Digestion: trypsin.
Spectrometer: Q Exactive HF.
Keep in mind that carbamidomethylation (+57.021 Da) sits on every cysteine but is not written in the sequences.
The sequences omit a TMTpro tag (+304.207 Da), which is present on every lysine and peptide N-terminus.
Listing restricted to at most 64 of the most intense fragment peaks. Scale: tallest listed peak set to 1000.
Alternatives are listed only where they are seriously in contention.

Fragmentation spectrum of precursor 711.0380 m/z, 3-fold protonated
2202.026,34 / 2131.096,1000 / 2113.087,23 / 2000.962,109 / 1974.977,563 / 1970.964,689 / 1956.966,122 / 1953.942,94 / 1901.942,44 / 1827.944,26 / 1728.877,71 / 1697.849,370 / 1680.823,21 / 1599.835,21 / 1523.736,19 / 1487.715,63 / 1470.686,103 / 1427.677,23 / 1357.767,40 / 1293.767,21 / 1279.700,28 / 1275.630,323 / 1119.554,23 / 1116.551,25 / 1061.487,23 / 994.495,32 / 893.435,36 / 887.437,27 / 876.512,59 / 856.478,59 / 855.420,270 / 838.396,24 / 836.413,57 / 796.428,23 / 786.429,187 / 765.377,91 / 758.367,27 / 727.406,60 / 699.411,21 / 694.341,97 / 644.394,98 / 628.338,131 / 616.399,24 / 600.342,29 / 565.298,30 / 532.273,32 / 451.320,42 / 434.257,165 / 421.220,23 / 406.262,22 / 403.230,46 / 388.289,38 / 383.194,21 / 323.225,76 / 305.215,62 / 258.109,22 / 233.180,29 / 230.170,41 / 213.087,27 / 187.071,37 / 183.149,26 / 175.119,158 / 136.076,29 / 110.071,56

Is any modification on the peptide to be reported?
No, none.

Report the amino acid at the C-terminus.
Arginine (R).

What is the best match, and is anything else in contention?
#1 EPLPDTYRPPEEVER, confident

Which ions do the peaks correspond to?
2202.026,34 [unassigned] / 2131.096,1000 [precursor] / 2113.087,23 [unassigned] / 2000.962,109 [unassigned] / 1974.977,563 [unassigned] / 1970.964,689 [unassigned] / 1956.966,122 [unassigned] / 1953.942,94 [unassigned] / 1901.942,44 [unassigned] / 1827.944,26 [b13] / 1728.877,71 [b12] / 1697.849,370 [y14] / 1680.823,21 [y14-NH3] / 1599.835,21 [b11] / 1523.736,19 [unassigned] / 1487.715,63 [y12] / 1470.686,103 [y12-NH3] / 1427.677,23 [unassigned] / 1357.767,40 [unassigned] / 1293.767,21 [unassigned] / 1279.700,28 [unassigned] / 1275.630,323 [y10] / 1119.554,23 [unassigned] / 1116.551,25 [unassigned] / 1061.487,23 [unassigned] / 994.495,32 [y8-NH3] / 893.435,36 [unassigned] / 887.437,27 [unassigned] / 876.512,59 [unassigned] / 856.478,59 [b5] / 855.420,270 [y7] / 838.396,24 [y7-NH3] / 836.413,57 [unassigned] / 796.428,23 [unassigned] / 786.429,187 [unassigned] / 765.377,91 [unassigned] / 758.367,27 [y6] / 727.406,60 [unassigned] / 699.411,21 [unassigned] / 694.341,97 [unassigned] / 644.394,98 [b3] / 628.338,131 [unassigned] / 616.399,24 [a3] / 600.342,29 [unassigned] / 565.298,30 [unassigned] / 532.273,32 [y4] / 451.320,42 [unassigned] / 434.257,165 [b1] / 421.220,23 [internal TYR] / 406.262,22 [a1] / 403.230,46 [y3] / 388.289,38 [unassigned] / 383.194,21 [unassigned] / 323.225,76 [unassigned] / 305.215,62 [intact tag] / 258.109,22 [unassigned] / 233.180,29 [unassigned] / 230.170,41 [unassigned] / 213.087,27 [unassigned] / 187.071,37 [unassigned] / 183.149,26 [unassigned] / 175.119,158 [y1] / 136.076,29 [immonium Y] / 110.071,56 [unassigned]